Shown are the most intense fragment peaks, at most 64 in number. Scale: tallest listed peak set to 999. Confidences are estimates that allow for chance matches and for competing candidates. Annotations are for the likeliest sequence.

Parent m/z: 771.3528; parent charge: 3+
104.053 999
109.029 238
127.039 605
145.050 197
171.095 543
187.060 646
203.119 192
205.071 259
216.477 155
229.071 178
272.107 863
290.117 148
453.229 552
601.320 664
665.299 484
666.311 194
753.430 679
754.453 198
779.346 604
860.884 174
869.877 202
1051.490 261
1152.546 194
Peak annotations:
mz,ion
453.229,y3 +FMR
665.299,y5 +PD
779.346,y6 +N
1051.490,y9 +SGK
1152.546,y10 +T
290.117,b3 +ASM
860.884,y15-NH3(2+)
272.107,b3-H2O
104.053,immonium M
Candidates, best first:
#1 ASMVWEEAQQTSGKNPDFMR | 90%
Mods: none
Monoisotopic mass: 2311.0362 Da
Precursor error: +0.2 ppm
Share of listed intensity explained: 46%
Backbone bonds with an ion: 6 of 19
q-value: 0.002
Observed mass: 2311.037 Da
Residues the ladder does not order: A1-M3, V4-Q10, S12-K14, P16-D17, F18-R20

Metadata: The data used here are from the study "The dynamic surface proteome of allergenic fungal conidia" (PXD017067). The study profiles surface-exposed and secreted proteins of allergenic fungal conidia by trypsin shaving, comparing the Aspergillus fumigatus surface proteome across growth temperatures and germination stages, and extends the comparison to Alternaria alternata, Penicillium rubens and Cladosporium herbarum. Proteins were digested with trypsin. Acquisition instrument: Q Exactive.